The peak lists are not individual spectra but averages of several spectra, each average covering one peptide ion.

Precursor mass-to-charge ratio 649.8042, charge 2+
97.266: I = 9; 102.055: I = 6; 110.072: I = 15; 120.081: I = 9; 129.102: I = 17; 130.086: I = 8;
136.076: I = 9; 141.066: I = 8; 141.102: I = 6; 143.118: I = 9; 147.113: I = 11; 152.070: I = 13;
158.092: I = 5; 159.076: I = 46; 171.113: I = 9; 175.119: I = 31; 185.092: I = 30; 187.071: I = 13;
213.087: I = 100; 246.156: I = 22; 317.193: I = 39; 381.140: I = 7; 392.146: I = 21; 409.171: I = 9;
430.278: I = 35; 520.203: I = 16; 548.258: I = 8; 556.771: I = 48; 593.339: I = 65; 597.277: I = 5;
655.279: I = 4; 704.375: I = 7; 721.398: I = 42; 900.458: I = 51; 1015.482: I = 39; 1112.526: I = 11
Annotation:
175.119,y1
246.156,y2
317.193,y3
430.278,y4
593.339,y5
721.398,y6
900.458,y7
1015.482,y8
1112.526,y9
556.771,y9^2
187.071,b2
158.092,y1-NH3
704.375,y6-NH3
548.258,y9-NH3^2
381.140,b4-H2O
159.076,a2
185.092,internal PD-CO
213.087,internal PD
392.146,internal PDY[Oxidation]
520.203,internal PDY[Oxidation]Q
136.076,imm. Y
Best match: DAPDY[Oxidation]QYLAAR, 99%
PTMs: oxidation on Y5
Matched intensity: 82%
Order taken from the database: D1-A2

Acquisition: Species sampled: Escherichia coli. Ions fragmented via HCD.